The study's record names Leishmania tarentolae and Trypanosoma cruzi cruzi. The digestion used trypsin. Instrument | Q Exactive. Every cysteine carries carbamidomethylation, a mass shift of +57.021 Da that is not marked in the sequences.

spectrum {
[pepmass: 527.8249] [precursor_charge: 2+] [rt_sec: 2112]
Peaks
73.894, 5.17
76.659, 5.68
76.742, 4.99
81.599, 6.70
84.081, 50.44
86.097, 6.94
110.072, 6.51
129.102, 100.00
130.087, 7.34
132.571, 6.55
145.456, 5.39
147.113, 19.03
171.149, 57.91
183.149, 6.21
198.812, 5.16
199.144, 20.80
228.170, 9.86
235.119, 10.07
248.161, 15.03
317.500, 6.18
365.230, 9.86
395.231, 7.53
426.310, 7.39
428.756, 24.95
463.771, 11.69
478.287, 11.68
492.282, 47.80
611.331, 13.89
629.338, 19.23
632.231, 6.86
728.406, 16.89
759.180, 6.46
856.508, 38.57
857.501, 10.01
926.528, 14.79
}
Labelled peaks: y1 +K (147.113) | y2 +T (248.161) | y3 +F (395.231) | y4 +P (492.282) | y5 +H (629.338) | y6 +V (728.406) | y7 +K (856.508) | y7^2 (428.756) | y8^2 +V (478.287) | b2 +VV (199.144) | b4 +KV (426.310) | y1-H2O (129.102) | y1-NH3 (130.087) | y5-H2O (611.331) | a2 (171.149) | internal-VK (228.170) | internal-HP (235.119) | internal-KVH (365.230) | Imm-K-NH3 (84.081) | Imm-H (110.072)
Suggested sequence: VVKVHPFTK
Confidence: 99%
Modified residues: none
Monoisotopic mass: 1053.6335 Da
Bond coverage: 8 of 8
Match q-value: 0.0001
Measured neutral mass: 1053.635 Da